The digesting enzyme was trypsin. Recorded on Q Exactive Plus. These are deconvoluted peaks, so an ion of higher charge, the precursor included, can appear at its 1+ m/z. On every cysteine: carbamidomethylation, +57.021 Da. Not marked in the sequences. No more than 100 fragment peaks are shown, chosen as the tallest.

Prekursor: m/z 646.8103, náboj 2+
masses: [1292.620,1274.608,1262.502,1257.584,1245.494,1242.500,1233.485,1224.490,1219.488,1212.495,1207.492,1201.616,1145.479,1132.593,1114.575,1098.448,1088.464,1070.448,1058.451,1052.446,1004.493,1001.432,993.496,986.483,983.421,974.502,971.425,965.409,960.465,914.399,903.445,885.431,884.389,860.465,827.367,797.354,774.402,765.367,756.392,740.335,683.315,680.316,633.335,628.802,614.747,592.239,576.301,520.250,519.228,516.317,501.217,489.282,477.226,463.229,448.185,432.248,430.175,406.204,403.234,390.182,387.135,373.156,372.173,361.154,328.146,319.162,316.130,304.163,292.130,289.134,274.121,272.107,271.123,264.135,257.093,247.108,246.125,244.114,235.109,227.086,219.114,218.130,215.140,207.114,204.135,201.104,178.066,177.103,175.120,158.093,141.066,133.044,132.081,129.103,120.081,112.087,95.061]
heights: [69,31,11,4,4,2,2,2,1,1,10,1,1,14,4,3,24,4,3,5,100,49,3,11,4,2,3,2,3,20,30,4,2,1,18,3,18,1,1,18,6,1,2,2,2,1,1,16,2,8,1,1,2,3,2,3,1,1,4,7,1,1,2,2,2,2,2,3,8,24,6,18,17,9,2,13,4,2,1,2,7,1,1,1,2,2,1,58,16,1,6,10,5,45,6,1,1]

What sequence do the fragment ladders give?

The precursor at m/z 646.8103, charge 2+, has a neutral mass of 1291.606 Da.

y ladder, starting at 19.018 for water plus a proton, read from the C-terminus:
y1 175.120: +156.102 = R
y2 304.163: +129.043 = E
y3 403.234: +99.071 = V
y4 516.317: +113.083 = L/I
y6 774.402: +258.085 = a gap consistent with E + E
y7 903.445: +129.043 = E
y8 1004.493: +101.048 = T
y9 1132.593: +128.100 = K
Remaining mass between the last y ion and MH+: 160.02 = C(+57.02)

The b ladder begins at 1.007 (a proton) and is read from the N-terminus:
b2 289.134: +288.127 = a gap that could be C(+57.02) + K
b3 390.182: +101.048 = T
b4 519.228: +129.046 = E

These steps get as far as CKTE[gap 258.085]LVER, leaving the gaps open. Mass does not tell L from I, so L stands for either.

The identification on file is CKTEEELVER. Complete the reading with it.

258.085: EE, 258.085 by calculation
Total: 1291.608 Da calculated, 1291.606 Da from the precursor.

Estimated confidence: 99%
Ions assigned: y1+ (175.120), y2+ (304.163), y3+ (403.234), y4+ (516.317), y6+ (774.402), y7+ (903.445), y8+ (1004.493), y9+ (1132.593), b2+ (289.134), b3+ (390.182), b4+ (519.228), y1-NH3+ (158.093), y6-H2O+ (756.392), y7-H2O+ (885.431), y8-H2O+ (986.483), y9-H2O+ (1114.575), b2-H2O+ (271.123), b2-NH3+ (272.107), b3-H2O+ (372.173), b3-NH3+ (373.156), b4-H2O+ (501.217), a1+ (133.044), parent+ (1292.620), imm R-NH3 (112.087)